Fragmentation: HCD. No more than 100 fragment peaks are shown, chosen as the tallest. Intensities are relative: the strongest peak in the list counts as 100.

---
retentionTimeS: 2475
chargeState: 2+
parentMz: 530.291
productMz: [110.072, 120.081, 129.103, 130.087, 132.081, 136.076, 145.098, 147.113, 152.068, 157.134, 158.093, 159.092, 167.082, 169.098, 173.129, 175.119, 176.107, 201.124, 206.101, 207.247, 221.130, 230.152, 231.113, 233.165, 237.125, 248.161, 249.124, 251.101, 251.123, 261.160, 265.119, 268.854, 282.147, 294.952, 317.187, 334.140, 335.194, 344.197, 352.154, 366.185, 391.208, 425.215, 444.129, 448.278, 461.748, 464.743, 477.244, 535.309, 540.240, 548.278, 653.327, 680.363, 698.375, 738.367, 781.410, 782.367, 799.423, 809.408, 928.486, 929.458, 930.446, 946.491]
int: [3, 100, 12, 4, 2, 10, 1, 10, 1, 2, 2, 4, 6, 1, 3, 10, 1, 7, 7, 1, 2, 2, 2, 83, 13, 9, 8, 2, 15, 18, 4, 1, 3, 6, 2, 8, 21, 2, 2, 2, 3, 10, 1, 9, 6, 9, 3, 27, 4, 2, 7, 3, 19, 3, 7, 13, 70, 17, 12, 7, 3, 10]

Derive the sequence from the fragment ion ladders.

The precursor ion at m/z 530.291 carries charge 2+, so its neutral mass is 1058.567 Da.

In the y series, reading runs from the C-terminus and begins at water plus a proton (19.018):
y1 147.113: +128.095 = K
y2 248.161: +101.048 = T
y3 335.194: +87.033 = S
y4 448.278: +113.084 = L/I
y5 535.309: +87.031 = S
y6 698.375: +163.066 = Y
y7 799.423: +101.048 = T
y8 946.491: +147.068 = F
The whole peptide (MH+) lies 113.08 above the last y ion, matching L/I

The matched peptide reads LFTYSLSTK and has a calculated mass of 1058.565 Da. The masses do not tell L from I, so that choice is not read from the ladders.

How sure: 99%
Matched peaks:
F immonium	120.081
y1-H2O	129.103
y1-NH3	130.087
Y immonium	136.076
y1	147.113
int SL-CO	173.129
int SL	201.124
int FT-CO	221.130
y2-H2O	230.152
int FT-H2O	231.113
a2	233.165
int TY-CO	237.125
y2	248.161
int FT	249.124
b2	261.160
int TY	265.119
y3-H2O	317.187
int TYS-H2O	334.140
y3	335.194
b3-H2O	344.197
int TYS	352.154
y7-H2O(2+)	391.208
y4	448.278
y8-H2O(2+)	464.743
y5	535.309
y6-H2O	680.363
y6	698.375
y7-H2O	781.410
y7	799.423
y8-H2O	928.486
y8-NH3	929.458
y8	946.491